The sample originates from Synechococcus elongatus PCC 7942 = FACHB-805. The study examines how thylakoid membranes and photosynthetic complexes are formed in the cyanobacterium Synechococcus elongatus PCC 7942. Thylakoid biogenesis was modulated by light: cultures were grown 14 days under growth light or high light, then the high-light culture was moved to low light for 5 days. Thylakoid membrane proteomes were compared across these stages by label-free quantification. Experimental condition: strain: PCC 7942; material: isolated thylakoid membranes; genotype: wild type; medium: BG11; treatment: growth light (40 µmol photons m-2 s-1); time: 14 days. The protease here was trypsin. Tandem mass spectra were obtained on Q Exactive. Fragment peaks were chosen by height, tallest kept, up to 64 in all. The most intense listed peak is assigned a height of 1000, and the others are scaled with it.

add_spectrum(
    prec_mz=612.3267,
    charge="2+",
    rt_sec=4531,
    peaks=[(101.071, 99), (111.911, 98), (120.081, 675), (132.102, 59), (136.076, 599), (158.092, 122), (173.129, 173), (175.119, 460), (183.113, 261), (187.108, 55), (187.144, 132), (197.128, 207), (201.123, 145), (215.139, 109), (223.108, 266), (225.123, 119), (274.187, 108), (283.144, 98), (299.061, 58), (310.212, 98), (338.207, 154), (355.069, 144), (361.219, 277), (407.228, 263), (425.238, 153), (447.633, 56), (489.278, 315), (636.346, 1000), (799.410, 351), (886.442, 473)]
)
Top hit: [Gln->pyro-Glu]-QLLSYFQSVR - almost certain, 99%
Elemental formula: C57H86N14O16
Calculated monoisotopic mass: 1222.6346 Da
Precursor mass error: +3.4 ppm
Share of listed intensity explained: 86%
Source protein: Polysaccharide pyruvyl transferase domain-containing protein (Synpcc7942_1529, Q31N10)
Residues: 243-252
Organism: Synechococcus elongatus
Measured neutral mass: 1222.639 Da
What each peak is: 175.119 = y1+ +R | 274.187 = y2+ +V | 361.219 = y3+ +S | 489.278 = y4+ +Q | 636.346 = y5+ +F | 799.410 = y6+ +Y | 886.442 = y7+ +S | 225.123 = b2+ +[Gln->pyro-Glu]-QL | 338.207 = b3+ +L | 425.238 = b4+ +S | 158.092 = y1-NH3+ | 407.228 = b4-H2O+ | 197.128 = a2+ | 310.212 = a3+ | 173.129 = internal LS-CO | 183.113 = internal LS-H2O | 187.108 = internal SV | 201.123 = internal LS | 101.071 = immonium Q | 120.081 = immonium F | 136.076 = immonium Y